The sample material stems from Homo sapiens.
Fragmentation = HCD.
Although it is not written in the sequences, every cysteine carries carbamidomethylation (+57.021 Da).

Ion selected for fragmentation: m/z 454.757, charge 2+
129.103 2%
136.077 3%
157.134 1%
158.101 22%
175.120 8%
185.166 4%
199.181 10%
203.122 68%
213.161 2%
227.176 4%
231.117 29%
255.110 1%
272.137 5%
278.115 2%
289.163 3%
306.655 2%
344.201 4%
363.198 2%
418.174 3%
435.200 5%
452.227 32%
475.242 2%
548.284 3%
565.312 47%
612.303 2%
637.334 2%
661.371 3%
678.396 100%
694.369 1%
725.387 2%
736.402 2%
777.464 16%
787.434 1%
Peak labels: 136.08 immonium Y, 175.12 y1, 185.17 internal VI-CO, 199.18 internal II-CO, 203.12 a2, 213.16 internal VI, 227.18 internal II, 231.12 b2, 272.14 y2-NH3, 278.12 internal YN, 289.16 y2, 344.20 b3, 435.20 y3-NH3, 452.23 y3, 548.28 y4-NH3, 565.31 y4, 661.37 y5-NH3, 678.40 y5, 777.46 y6
Proposed sequence: MVIIYNR, almost certain
PTMs: none | Chemical formula: C41H69N11O10S | Protein match: Heparan sulfate 2-O-sulfotransferase 1 (HS2ST1, Q7LGA3) | Protein positions: 74-80 | Order not shown by the fragments: none